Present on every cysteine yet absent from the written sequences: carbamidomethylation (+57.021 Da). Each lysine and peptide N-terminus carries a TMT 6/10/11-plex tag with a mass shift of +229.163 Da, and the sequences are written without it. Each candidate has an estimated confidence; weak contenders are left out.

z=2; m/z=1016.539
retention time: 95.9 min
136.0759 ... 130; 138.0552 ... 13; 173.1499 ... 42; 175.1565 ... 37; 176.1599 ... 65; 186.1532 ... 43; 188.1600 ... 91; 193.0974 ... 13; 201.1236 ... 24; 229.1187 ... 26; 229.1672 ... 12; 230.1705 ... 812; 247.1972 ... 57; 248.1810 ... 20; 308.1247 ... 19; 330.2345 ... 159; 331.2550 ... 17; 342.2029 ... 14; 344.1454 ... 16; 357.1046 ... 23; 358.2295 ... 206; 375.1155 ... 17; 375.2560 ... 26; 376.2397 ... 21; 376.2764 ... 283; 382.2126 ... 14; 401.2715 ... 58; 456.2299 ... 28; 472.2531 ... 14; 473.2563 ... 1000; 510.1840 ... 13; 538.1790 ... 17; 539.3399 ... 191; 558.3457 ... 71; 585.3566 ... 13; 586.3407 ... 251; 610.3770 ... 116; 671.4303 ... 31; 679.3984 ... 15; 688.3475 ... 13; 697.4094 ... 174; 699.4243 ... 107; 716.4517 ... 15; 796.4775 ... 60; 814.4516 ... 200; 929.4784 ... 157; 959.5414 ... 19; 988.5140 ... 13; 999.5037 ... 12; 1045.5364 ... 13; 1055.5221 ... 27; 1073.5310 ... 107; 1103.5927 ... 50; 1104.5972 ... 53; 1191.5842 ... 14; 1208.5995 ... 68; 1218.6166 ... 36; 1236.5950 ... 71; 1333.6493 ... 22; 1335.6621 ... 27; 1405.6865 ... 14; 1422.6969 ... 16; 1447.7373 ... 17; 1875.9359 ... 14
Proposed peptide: QDILDDSGYVSAYK [very strong, 99%]
Modified residues: only the fixed ones; Elemental formula: C85[13C]8H144N18[15N]2O30; Calculated monoisotopic mass: 2031.0566 Da; Cleavages seen: 12 of 13; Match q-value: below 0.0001; From protein: Tubulin polymerization-promoting protein family member 3 (Tppp3, Q9CRB6); Neutral mass: 2031.063 Da; Residues the ladder does not order: S7-G8
Ion assignments:
ion	m/z
Imm-Y	136.0759
DI-CO internal	201.1236
DI internal	229.1187
intact tag	230.1705
SGY internal	308.1247
a1	330.2345
DIL internal	342.2029
LDD internal	344.1454
b1	358.2295
DDSG internal	375.1155
y1	376.2764
b2-NH3	456.2299
b2	473.2563
y2	539.3399
a3	558.3457
b3	586.3407
y3	610.3770
a4	671.4303
y4-H2O	679.3984
y4	697.4094
b4	699.4243
y5	796.4775
b5	814.4516
b6	929.4784
y6	959.5414
a8	1045.5364
b8-H2O	1055.5221
b8	1073.5310
y8	1103.5927
y8 iso1	1104.5972
a9	1208.5995
y9	1218.6166
b9	1236.5950
y10	1333.6493
b10	1335.6621
b11	1422.6969

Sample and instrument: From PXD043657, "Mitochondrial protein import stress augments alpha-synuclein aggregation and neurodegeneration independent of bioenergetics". Source species: Mus musculus. Experimental condition: material: spinal cord, Triton X-100 insoluble fraction; extract: 0.5% Triton X-100 insoluble fraction. The proteins had been digested by trypsin. Recorded on Orbitrap Fusion Lumos.